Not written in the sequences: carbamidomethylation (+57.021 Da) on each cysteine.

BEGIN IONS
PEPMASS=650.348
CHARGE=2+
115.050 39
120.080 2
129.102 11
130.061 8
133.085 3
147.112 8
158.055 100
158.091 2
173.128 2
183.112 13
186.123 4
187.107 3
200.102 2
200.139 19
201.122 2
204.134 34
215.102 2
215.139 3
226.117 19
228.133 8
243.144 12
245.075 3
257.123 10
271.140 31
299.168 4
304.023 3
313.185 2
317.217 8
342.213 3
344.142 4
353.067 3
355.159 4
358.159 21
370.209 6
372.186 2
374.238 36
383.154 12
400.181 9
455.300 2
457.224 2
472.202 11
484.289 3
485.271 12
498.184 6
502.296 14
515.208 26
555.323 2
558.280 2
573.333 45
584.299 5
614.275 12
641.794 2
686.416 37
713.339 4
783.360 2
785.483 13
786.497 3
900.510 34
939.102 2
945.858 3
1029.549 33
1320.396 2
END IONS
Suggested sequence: (+43.01)-NIEDVIAQGIGK, good
PTMs: carbamylation on the N-terminus
Theoretical neutral mass: 1298.6830 Da
Share of listed intensity explained: 78%
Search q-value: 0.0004
Source protein: Large ribosomal subunit protein P2 (RPLP2, P05387)
Neutral mass: 1298.681 Da
Peak labels:
y1 147.112
y2 204.134
y3 317.217
y4 374.238
y5 502.296
y6 573.333
y7 686.416
y8 785.483
y9 900.510
y10 1029.549
b1 158.055
b2 271.140
b3 400.181
b4 515.208
b5 614.275
y1-H2O 129.102
y2-H2O 186.123
y2-NH3 187.107
y5-NH3 485.271
b3-NH3 383.154
b4-NH3 498.184
a1 130.061
a2 243.144
a3 372.186
internal-AQ 200.102
internal-DV 215.102
internal-GIG 228.133
internal-ED 245.075
internal-AQG 257.123
internal-QGI 299.168
internal-IAQ 313.185
internal-EDV 344.142
internal-IED 358.159
internal-IAQG 370.209
internal-IEDV 457.224

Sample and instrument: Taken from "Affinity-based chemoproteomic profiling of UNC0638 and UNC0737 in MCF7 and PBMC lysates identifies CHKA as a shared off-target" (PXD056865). Taxon: Homo sapiens. Sample conditions: strain: peripheral blood mononuclear cells; material: whole cell lysate; extract: affinity pull-down on immobilised UNC0965 (biotinylated UNC0638). For digestion, trypsin was used. Source instrument: Q Exactive. Multiply charged fragments may be listed at their singly charged m/z, since the data were charge-deconvoluted.